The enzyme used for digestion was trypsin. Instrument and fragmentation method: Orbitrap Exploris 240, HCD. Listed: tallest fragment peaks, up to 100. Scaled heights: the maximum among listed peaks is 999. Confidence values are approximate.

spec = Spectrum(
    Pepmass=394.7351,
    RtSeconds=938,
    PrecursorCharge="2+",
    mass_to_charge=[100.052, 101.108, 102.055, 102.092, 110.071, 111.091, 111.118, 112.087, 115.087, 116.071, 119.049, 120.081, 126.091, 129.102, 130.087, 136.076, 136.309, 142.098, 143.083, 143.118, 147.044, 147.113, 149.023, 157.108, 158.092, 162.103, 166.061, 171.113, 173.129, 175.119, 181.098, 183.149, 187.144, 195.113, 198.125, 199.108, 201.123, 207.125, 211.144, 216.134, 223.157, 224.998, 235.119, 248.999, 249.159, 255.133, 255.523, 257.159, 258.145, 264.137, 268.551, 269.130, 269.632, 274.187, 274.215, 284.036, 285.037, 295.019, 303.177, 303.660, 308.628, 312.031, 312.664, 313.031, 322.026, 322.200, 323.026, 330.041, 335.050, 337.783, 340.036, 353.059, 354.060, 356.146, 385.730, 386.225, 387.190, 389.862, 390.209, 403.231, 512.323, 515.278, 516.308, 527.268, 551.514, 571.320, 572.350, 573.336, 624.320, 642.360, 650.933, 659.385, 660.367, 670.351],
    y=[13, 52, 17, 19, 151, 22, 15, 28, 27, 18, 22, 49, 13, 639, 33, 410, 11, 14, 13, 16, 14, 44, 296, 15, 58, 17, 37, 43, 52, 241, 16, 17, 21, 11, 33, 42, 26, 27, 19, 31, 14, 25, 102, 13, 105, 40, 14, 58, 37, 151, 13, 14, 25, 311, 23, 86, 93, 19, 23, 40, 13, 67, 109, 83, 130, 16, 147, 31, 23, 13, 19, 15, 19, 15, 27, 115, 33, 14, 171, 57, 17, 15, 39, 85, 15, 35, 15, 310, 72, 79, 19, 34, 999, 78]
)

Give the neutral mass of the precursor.
787.456 Da, i.e. (m/z − 1.00728) × 2.

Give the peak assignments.
660.367 (y6) | 274.187 (y2) | 573.336 (y5) | 175.119 (y1) | 386.225 (p-NH3^2) | 642.360 (y6-H2O) | 257.159 (y2-NH3) | 158.092 (y1-NH3) | 403.231 (y3) | 101.108 (a1) | 199.108 (b2-NH3) | 516.308 (y4) | 258.145 (b5^2) | 387.190 (SGIE internal) | 198.125 (b2-H2O) | 216.134 (b2) | 112.087 (immonium R-NH3) | 385.730 (p-H2O^2) | 102.055 (immonium E) | 515.278 (b5) | 157.108 (y1-H2O)

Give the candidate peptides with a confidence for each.
KSGIEVR
Certainty: 99%

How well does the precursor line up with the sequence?
Calc. m/z 394.7349, error +0.6 ppm.

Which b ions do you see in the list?
b2 and b5.

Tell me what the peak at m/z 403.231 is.
m/z 403.231: y3, the last 3 residues (EVR), charge 1+.